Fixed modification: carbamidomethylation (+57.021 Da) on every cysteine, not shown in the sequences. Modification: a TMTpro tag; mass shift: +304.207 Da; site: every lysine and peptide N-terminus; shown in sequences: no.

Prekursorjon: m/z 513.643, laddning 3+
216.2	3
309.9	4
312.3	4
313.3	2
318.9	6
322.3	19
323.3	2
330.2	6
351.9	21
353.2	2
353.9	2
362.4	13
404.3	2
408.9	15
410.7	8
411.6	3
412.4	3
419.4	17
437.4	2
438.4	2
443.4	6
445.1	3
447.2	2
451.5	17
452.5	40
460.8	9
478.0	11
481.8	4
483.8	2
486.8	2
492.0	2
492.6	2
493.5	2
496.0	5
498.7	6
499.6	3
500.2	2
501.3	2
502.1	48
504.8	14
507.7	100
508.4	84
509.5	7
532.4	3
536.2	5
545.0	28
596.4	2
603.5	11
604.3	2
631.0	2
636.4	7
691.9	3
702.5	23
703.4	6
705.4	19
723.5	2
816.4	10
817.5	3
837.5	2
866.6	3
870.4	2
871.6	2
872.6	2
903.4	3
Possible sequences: {"VQAVNSQGK": "firm, 99%"}
Mods: only the fixed ones
Calculated monoisotopic mass: 1537.9073 Da
Bond coverage: 8 of 8
Protein: Neural cell adhesion molecule L1 (L1CAM, P32004)
Location: 788-796
Precursor neutral mass: 1537.907 Da
Labelled peaks:
b4^2+	351.9
y4^2+	362.4
b1	404.3
b5^2+	408.9
y5^2+	419.4
y1	451.5
b6^2+	452.5
precursor-18^3+	507.7
y2	508.4
y2 iso1	509.5
b2	532.4
b8^2+	545.0
b3	603.5
b3 iso1	604.3
y3	636.4
b4	702.5
b4 iso1	703.4
y4-18	705.4
y4	723.5
b5	816.4
b5 iso1	817.5
y5	837.5

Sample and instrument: Material from Homo sapiens was analysed. Experimental condition: material: cultured cells; health: pancreatic ductal adenocarcinoma (KRAS mutant); extract: total peptides (global proteome); multiplexed conditions: SCH772984 1 uM vs vehicle (DMSO), 1 h and 24 h; fraction: 8. Proteolysis: trypsin. Mass spectrometer Orbitrap Fusion Lumos, fragmentation CID. Fragment tolerance: 0.5 m/z.